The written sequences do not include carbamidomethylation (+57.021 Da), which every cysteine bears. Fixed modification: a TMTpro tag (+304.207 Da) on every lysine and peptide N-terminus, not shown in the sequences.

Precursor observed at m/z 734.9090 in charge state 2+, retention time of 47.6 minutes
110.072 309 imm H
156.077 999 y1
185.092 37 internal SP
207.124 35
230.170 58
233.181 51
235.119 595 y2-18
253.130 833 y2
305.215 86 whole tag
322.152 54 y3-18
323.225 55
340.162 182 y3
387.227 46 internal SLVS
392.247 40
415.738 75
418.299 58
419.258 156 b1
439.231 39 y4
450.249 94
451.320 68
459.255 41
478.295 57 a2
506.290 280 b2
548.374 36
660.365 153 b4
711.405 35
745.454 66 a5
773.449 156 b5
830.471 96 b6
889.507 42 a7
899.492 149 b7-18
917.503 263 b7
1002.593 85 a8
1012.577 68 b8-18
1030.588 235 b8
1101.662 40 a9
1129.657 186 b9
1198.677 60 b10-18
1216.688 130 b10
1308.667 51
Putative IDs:
1) NSPGLGSLVSPH	0.99
PTMs: only the fixed ones; Calculated mass: 1467.8006 Da; Bonds covered: 10 of 11; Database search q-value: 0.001; Protein: RING finger protein 214 (RNF214, Q8ND24); Position in protein: 510-521; Taxon: Homo sapiens; Measured neutral mass: 1467.803 Da; Order not fixed by the main ion series: P3-G4

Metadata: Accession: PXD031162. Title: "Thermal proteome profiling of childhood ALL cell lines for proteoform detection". The sample was obtained from Homo sapiens. Sample details: material: cells; health: childhood B cell precursor acute lymphoblastic leukemia; extract: soluble protein after heat treatment; fraction: 55. Enzyme used for proteolysis: trypsin. Measured on Q Exactive HF (HCD).